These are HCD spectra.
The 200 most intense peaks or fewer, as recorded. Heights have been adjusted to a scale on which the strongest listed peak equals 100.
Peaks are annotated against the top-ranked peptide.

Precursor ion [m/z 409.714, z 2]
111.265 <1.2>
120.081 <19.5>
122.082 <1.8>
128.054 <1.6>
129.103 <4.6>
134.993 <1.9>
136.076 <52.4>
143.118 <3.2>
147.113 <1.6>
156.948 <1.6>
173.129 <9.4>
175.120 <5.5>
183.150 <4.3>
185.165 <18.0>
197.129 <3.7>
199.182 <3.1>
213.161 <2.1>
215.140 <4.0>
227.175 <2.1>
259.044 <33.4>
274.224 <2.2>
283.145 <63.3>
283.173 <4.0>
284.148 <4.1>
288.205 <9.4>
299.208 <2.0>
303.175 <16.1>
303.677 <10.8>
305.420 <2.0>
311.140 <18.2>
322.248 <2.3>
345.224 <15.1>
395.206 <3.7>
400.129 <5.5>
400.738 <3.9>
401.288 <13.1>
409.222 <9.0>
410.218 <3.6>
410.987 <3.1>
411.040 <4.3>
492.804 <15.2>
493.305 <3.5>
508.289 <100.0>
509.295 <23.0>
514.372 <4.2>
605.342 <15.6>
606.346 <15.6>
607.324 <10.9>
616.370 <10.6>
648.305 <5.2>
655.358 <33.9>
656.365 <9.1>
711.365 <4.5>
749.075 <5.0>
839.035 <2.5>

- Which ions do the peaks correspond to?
  imm(F): 120.08
imm(Y): 136.08
y1: 175.12
a2: 283.15
a2+i: 284.15
y2: 288.21
b2: 311.14
y3: 345.22
y4: 508.29
y4+i: 509.30
y5: 655.36
y5+i: 656.37

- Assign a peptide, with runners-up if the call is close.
  YFYGLR (prob. 98%)

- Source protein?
  Archaemetzincin-2 (AMZ2, Q86W34), residues 118 to 123 (not unique: other genes encoding it, 1).

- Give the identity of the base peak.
  m/z 508.289 corresponds to y4, i.e. the last 4 residues (YGLR), charge 1+.

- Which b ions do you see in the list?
  b2.

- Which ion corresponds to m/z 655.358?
  The peak at m/z 655.358 comes from y5, that is, the last 5 residues (FYGLR), charge 1+.